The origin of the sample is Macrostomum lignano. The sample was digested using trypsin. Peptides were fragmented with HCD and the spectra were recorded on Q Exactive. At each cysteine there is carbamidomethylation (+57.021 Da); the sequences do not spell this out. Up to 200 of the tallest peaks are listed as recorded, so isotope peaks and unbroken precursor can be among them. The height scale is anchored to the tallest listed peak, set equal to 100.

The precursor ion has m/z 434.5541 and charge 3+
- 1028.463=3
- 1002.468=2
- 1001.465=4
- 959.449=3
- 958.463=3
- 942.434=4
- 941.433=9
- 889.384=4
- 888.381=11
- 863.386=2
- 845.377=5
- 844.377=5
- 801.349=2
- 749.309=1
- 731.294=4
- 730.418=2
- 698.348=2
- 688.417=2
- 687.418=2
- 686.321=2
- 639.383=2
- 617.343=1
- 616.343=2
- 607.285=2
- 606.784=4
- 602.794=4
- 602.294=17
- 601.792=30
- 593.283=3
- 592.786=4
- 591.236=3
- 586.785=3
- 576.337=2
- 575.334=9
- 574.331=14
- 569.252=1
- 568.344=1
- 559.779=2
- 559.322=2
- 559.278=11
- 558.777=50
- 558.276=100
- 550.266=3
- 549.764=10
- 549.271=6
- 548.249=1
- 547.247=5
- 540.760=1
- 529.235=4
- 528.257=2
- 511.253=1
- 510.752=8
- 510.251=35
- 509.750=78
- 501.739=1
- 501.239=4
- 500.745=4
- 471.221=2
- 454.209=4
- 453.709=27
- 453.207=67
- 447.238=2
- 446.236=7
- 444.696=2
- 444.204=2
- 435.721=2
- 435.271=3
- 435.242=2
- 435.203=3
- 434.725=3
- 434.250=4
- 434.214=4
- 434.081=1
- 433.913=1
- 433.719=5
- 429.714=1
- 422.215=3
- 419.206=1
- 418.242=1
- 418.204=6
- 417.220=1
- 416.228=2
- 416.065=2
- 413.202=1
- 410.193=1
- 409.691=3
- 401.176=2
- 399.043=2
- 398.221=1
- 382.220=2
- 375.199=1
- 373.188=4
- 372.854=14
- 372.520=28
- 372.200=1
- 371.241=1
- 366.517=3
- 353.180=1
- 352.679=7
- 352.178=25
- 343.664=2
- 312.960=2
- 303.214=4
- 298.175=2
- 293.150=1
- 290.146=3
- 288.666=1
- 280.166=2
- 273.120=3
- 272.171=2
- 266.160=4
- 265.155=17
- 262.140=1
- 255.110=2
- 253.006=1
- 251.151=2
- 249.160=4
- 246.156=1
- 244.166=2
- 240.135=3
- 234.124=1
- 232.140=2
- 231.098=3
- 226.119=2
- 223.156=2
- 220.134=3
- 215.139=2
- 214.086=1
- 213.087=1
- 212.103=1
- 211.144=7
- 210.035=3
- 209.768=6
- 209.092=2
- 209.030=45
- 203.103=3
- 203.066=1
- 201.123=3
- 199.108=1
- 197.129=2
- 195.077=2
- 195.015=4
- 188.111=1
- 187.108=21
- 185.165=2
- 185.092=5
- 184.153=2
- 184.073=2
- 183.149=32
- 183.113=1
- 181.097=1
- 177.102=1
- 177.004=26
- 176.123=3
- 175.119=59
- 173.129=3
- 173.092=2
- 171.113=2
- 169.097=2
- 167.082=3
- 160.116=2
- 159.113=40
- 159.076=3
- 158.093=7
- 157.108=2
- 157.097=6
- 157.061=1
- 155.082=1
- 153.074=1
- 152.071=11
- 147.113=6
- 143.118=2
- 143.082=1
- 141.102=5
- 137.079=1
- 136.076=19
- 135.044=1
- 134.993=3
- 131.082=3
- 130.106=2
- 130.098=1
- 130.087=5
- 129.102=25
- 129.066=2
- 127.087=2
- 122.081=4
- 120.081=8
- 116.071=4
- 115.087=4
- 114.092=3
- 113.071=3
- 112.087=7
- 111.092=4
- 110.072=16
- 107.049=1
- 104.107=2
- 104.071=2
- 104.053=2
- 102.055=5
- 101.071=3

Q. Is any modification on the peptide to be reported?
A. No modifications to list.

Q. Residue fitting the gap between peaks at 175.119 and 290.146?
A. The gap equals 115.027 and corresponds to aspartate (D), which has a residue mass of 115.027.

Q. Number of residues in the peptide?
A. It contains 11 residues.

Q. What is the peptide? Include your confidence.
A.
1) VSPLSDREQDR (confidence 0.99)

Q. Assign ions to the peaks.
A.
175.119 y1 +R
290.146 y2 +D
418.204 y3 +Q
547.247 y4 +E
352.178 y5(2+) +R
409.691 y6(2+) +D
453.207 y7(2+) +S
509.750 y8(2+) +L
558.276 y9(2+) +P
372.520 y9(3+)
601.792 y10(2+) +S
187.108 b2 +VS
157.108 y1-18
158.093 y1-17
273.120 y2-17
401.176 y3-17
529.235 y4-18
686.321 y5-17
343.664 y5-17(2+)
801.349 y6-17
888.381 y7-17
444.204 y7-18(2+)
444.696 y7-17(2+)
1001.465 y8-17
500.745 y8-18(2+)
501.239 y8-17(2+)
549.271 y9-18(2+)
549.764 y9-17(2+)
592.786 y10-18(2+)
169.097 b2-18
159.113 a2
157.097 internal SP-28
167.082 internal SP-18
173.129 internal LS-28
183.113 internal LS-18
183.149 internal PL-28
185.092 internal SP
201.123 internal LS
203.066 internal SD
211.144 internal PL
280.166 internal SPL-18
298.175 internal SPL
413.202 internal PLSD
698.348 internal PLSDRE
101.071 immonium Q
102.055 immonium E
112.087 immonium R-17
160.116 a2+i
176.123 y1+i
184.153 internal PL-28+i
188.111 b2+i
352.679 y5(2+)+i
353.180 y5(2+)+2i
372.854 y9(3+)+i
373.188 y9(3+)+2i
410.193 y6(2+)+i
419.206 y3+i
453.709 y7(2+)+i
454.209 y7(2+)+2i
501.739 y8-17(2+)+i
510.251 y8(2+)+i
510.752 y8(2+)+2i
511.253 y8(2+)+3i
548.249 y4+i
550.266 y9-17(2+)+i
558.777 y9(2+)+i
559.278 y9(2+)+2i
559.779 y9(2+)+3i
593.283 y10-18(2+)+i
602.294 y10(2+)+i
602.794 y10(2+)+2i
889.384 y7-17+i
1002.468 y8-17+i